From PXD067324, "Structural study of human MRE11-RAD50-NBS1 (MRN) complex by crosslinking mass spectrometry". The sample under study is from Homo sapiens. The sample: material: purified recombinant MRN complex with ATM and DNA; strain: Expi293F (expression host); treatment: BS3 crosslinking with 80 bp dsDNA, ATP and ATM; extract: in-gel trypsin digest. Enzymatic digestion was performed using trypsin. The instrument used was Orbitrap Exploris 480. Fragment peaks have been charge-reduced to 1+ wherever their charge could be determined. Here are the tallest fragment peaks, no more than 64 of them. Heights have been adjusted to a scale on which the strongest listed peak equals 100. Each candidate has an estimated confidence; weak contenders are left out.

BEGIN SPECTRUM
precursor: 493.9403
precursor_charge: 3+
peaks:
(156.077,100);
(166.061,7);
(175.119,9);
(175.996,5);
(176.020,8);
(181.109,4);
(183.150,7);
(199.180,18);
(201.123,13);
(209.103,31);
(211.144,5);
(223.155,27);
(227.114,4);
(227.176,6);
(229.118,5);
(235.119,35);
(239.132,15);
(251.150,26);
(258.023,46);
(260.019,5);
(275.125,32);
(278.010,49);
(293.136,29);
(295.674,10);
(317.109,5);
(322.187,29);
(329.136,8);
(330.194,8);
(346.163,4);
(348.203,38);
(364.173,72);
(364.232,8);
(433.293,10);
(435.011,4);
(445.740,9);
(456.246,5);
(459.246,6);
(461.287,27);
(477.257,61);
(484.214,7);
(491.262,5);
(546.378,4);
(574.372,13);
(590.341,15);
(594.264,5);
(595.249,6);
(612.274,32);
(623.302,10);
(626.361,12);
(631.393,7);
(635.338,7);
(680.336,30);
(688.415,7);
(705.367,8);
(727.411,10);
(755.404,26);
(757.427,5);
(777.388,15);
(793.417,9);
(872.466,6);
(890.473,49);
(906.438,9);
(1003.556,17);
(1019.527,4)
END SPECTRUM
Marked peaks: 156.077 = y1, 364.173 = y3, 477.257 = y4, 890.473 = b9, 348.203 = b3, 235.119 = internal PH, 275.125 = y2-H2O, 209.103 = internal AH, 293.136 = y2, 322.187 = internal IAH, 223.155 = internal HI-CO, 461.287 = b4, 251.150 = internal HI, 199.180 = internal II-CO, 1003.556 = b10, 590.341 = y5, 239.132 = y4++, 574.372 = b5, 201.123 = internal DL-CO, 433.293 = a4, 295.674 = y5++, 906.438 = y9, 445.740 = b9++, 705.367 = y6, 364.232 = internal HII, 330.194 = b3-H2O, 688.415 = b7, 631.393 = b6, 183.150 = a2, 635.338 = y12++, 872.466 = b9-H2O, 227.176 = internal II, 459.246 = y4-H2O, 317.109 = internal GGSD, 211.144 = b2, 456.246 = y13+++, 229.118 = internal DL, 181.109 = internal AH-CO, 1019.527 = y10, 546.378 = a5, 346.163 = y3-H2O
Peptide call: LPHIIGGSDLIAHH
Confidence: secure, 99%
Alternatives: none
Modified residues: none; Monoisotopic mass: 1478.7994 Da; Precursor error: -0.2 ppm; Intensity explained: 71%; Cleavages seen: 13 of 13; Protein: Nibrin (NBN, O60934); Residues: 699-712; Protein's organism: Homo sapiens; Measured neutral mass: 1478.799 Da; Peptide ends: one end was not made by the enzyme